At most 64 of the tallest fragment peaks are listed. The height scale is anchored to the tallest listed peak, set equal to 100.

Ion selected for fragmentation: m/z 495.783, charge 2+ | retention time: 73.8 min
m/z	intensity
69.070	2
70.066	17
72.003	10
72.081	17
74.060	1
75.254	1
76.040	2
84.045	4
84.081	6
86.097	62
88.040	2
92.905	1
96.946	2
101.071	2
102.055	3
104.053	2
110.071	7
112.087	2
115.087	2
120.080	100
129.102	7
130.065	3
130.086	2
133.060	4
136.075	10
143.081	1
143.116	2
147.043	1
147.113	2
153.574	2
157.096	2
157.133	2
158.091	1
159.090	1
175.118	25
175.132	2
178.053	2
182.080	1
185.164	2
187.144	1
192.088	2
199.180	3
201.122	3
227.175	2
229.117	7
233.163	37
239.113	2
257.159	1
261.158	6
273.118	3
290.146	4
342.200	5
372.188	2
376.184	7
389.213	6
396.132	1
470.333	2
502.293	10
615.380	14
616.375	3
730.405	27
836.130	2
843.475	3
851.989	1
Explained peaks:
- imm. V, 72.08
- imm. L/I, 86.10
- imm. D, 88.04
- imm. R-NH3, 112.09
- imm. F, 120.08
- y1-NH3, 158.09
- y1, 175.12
- int LL-CO, 199.18
- int LD-CO, 201.12
- int LL, 227.18
- int LD, 229.12
- a2, 233.16
- b2, 261.16
- y2-NH3, 273.12
- y2, 290.15
- int LDL, 342.20
- y3-NH3, 372.19
- b3, 376.18
- y3, 389.21
- y4, 502.29
- y5, 615.38
- y6, 730.41
- y7, 843.48
Candidates, best first:
1. FLDLLVDR (very strong, 99%)
Molecular formula: C46H75N11O13 | Theoretical neutral mass: 989.5546 Da | Intensity explained: 74% | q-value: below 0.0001 | Neutral mass: 989.551 Da

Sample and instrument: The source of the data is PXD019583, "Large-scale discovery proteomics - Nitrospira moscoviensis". Species of origin: Nitrospira moscoviensis. Digestion enzyme: trypsin. The data come from Q Exactive.